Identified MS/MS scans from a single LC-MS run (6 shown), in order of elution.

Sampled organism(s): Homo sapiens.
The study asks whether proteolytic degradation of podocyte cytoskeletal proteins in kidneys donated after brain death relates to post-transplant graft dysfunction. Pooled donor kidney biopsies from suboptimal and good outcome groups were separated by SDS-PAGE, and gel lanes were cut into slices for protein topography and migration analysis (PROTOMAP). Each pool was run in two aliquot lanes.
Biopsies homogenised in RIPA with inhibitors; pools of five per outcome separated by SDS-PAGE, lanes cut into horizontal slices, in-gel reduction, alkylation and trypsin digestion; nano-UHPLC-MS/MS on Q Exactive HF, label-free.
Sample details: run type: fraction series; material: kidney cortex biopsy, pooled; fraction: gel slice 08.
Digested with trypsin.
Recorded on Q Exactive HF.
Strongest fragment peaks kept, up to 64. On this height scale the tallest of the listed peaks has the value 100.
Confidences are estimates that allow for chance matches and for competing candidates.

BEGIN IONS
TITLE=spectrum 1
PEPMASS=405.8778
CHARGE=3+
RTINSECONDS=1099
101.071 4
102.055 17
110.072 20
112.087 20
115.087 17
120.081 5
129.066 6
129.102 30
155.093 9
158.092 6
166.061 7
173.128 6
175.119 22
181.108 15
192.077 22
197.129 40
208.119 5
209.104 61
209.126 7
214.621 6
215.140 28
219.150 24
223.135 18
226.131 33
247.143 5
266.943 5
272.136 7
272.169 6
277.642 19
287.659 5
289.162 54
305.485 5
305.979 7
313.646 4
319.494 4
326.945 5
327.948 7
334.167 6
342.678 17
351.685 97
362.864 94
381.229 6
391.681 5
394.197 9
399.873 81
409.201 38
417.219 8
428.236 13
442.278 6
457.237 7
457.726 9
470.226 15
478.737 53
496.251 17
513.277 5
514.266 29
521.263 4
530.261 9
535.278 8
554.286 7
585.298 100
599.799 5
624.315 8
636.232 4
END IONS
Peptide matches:
1. EIRDQERGGR (prob. 0.99)
Share of listed intensity explained: 54%
Taxon: Homo sapiens
Precursor neutral mass: 1214.612 Da
Annotation:
* 101.071 = immonium Q
* 102.055 = a1
* 112.087 = immonium R-NH3
* 158.092 = y1-NH3
* 175.119 = y1
* 214.621 = y4-NH3++
* 215.140 = a2
* 223.135 = y4++
* 272.136 = y3-NH3
* 287.659 = y5++
* 289.162 = y3
* 342.678 = y6-H2O++
* 351.685 = y6++
* 362.864 = y9+++
* 381.229 = b3-H2O
* 399.873 = precursor-H2O+++
* 409.201 = y7++
* 428.236 = y4-NH3
* 478.737 = y8-NH3++
* 496.251 = b4-H2O
* 513.277 = internal IRDQ
* 514.266 = b4
* 521.263 = b9++
* 535.278 = y9-NH3++
* 624.315 = b5-H2O

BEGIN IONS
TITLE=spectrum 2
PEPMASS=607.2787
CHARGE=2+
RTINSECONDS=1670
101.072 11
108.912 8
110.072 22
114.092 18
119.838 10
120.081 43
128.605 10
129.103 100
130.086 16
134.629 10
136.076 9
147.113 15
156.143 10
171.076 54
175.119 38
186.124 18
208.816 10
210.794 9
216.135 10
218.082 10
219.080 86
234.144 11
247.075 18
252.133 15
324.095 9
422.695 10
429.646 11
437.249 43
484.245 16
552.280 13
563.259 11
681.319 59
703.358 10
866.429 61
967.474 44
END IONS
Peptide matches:
1. DMTGKEDVYR (prob. 0.99)
Share of listed intensity explained: 48%
Taxon: Homo sapiens
Precursor neutral mass: 1212.543 Da
Annotation:
* 136.076 = immonium Y
* 175.119 = y1
* 186.124 = internal GK
* 219.080 = a2
* 247.075 = b2
* 437.249 = y3
* 484.245 = y8++
* 552.280 = y4
* 681.319 = y5
* 866.429 = y7
* 967.474 = y8

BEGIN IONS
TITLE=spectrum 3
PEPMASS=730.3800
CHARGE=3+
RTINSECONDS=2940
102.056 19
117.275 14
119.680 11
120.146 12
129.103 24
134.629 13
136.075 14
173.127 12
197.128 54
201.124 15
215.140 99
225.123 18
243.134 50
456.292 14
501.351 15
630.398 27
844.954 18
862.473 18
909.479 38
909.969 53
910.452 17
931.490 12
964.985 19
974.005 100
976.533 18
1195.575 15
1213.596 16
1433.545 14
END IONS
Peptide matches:
1. EIEENSRLLENMTEVVRK (prob. 0.90)
Share of listed intensity explained: 66%
Taxon: Homo sapiens
Precursor neutral mass: 2188.118 Da
Annotation:
* 102.056 = a1
* 129.103 = y1-H2O
* 215.140 = a2
* 225.123 = b2-H2O
* 243.134 = b2
* 501.351 = y4
* 630.398 = y5
* 844.954 = y14++
* 862.473 = y7
* 909.479 = y15++
* 964.985 = y16-H2O++
* 974.005 = y16++
* 976.533 = y8
* 1195.575 = b10-H2O
* 1213.596 = b10

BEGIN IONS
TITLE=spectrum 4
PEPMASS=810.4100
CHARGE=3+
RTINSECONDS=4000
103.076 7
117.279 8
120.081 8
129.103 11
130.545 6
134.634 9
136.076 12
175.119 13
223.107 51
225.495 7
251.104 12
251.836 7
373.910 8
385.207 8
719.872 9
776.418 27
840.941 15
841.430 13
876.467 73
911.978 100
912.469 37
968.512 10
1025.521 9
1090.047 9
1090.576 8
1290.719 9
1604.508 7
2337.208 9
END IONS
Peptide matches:
1. SYENLAAEIMPVEYREVFIR (prob. 0.90)
Share of listed intensity explained: 69%
Taxon: Homo sapiens
Precursor neutral mass: 2428.208 Da
Annotation:
* 120.081 = immonium F
* 136.076 = immonium Y
* 175.119 = y1
* 223.107 = a2
* 251.104 = b2
* 385.207 = internal LAAE
* 719.872 = y11++
* 776.418 = y12++
* 840.941 = y13++
* 876.467 = y14++
* 911.978 = y15++
* 968.512 = y16++
* 1090.047 = y18++

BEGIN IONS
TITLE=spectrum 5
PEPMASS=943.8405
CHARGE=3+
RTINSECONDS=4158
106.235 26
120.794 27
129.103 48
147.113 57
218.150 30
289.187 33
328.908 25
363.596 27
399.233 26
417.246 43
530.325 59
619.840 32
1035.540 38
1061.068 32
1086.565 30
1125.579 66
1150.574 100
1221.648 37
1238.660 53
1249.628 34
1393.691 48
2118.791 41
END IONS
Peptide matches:
1. VKAEVQNLGGELVVSGVDSAM[+15.9949]SLIQAAK (prob. 0.90)
Share of listed intensity explained: 77%
Taxon: Homo sapiens
Precursor neutral mass: 2828.500 Da
Annotation:
* 129.103 = y1-H2O
* 147.113 = y1
* 218.150 = y2
* 289.187 = y3
* 399.233 = y4-H2O
* 417.246 = y4
* 530.325 = y5
* 619.840 = b12++
* 1035.540 = y10
* 1125.579 = b11
* 1150.574 = y11
* 1221.648 = b12-NH3
* 1238.660 = b12
* 1249.628 = y12
* 1393.691 = y14

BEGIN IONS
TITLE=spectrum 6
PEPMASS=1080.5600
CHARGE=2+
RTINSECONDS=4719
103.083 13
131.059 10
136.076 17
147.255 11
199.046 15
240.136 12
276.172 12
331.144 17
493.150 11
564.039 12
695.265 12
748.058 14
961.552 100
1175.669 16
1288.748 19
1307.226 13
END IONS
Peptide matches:
1. AC[+57.0215]VAYC[+57.0215]FITIPSLAGIFTR (prob. 0.90)
Share of listed intensity explained: 59%
Taxon: Homo sapiens
Precursor neutral mass: 2159.105 Da
Annotation:
* 136.076 = immonium Y
* 276.172 = y2
* 331.144 = b3
* 961.552 = y9
* 1175.669 = y11
* 1288.748 = y12